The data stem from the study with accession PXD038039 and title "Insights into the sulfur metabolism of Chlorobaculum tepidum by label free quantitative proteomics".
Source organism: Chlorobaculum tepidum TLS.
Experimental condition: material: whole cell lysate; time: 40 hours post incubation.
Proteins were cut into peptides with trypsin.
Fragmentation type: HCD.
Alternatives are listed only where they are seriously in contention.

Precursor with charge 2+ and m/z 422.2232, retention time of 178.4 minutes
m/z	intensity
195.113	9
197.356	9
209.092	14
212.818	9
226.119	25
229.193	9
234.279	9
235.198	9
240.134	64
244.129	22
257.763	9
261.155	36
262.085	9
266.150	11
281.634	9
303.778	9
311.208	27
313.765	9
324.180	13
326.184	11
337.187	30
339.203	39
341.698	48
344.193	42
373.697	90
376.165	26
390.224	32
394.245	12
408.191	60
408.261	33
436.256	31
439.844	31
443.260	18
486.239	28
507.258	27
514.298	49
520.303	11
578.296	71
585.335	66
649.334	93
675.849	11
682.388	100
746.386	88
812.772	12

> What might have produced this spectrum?
PPAAVM[+15.9949]NK
Confidence: 0.99
Also possible: -

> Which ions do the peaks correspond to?
y2 261.155, y3 408.191, y4 507.258, y5 578.296, y6 649.334, y7 746.386, y7(2+) 373.697, b2 195.113, b3 266.150, b4 337.187, b5 436.256, y2-NH3 244.129, y3-CH4SO 344.193, y4-CH4SO 443.260, y5-CH4SO 514.298, y6-CH4SO 585.335, y7-CH4SO 682.388, y7-CH4SO(2+) 341.698, a5 408.261, precursor-CH4SO(2+) 390.224, PAA internal 240.134, M[+15.9949]N internal 262.085, PAAV internal 339.203, PAAVM[+15.9949] internal 486.239

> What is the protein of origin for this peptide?
Ric1 protein (CT0081, Q8KG87), residues 13 to 20.